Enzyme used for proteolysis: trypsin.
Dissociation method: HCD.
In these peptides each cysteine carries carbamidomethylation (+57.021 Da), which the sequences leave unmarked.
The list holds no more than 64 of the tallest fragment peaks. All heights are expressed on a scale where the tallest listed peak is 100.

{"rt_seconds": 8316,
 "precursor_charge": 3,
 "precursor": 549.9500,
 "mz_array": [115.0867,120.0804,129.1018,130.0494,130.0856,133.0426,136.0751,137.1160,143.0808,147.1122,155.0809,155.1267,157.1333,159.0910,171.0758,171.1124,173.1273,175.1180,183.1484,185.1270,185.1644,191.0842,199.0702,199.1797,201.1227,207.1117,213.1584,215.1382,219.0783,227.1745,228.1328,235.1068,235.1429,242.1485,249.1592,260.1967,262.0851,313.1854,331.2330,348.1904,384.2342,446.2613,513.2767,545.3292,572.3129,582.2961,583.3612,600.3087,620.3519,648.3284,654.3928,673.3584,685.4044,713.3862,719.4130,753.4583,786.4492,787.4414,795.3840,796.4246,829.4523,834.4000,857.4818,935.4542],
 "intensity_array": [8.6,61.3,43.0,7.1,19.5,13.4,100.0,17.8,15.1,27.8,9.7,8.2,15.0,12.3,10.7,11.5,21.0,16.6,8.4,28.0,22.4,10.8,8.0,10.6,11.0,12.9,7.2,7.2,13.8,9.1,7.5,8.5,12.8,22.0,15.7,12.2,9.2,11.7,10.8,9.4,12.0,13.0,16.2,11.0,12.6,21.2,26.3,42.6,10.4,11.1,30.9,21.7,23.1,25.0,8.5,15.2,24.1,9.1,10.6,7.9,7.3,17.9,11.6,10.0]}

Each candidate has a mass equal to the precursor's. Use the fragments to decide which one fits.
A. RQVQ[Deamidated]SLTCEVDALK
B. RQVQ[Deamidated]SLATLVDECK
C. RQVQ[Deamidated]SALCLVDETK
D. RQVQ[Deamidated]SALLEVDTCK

A: RQVQ[Deamidated]SLTCEVDALK. Matching the b and y ions to the spectrum gives 11 for A, 6 for B, 4 for C and 4 for D.

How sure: 95%
Not ruled out: RQ[Deamidated]VQSLTCEVDALK (prob. 5%)
Ions assigned (best match): 147.1122 -> y1+ | 260.1967 -> y2+ | 331.2330 -> y3+ | 446.2613 -> y4+ | 545.3292 -> y5+ | 834.4000 -> y7+ | 935.4542 -> y8+ | 384.2342 -> b3+ | 513.2767 -> b4+ | 600.3087 -> b5+ | 713.3862 -> b6+ | 129.1018 -> y1-H2O+ | 130.0856 -> y1-NH3+ | 582.2961 -> b5-H2O+ | 348.1904 -> b6-H2O++ | 796.4246 -> b7-H2O+ | 572.3129 -> a5+ | 133.0426 -> imm C(cam)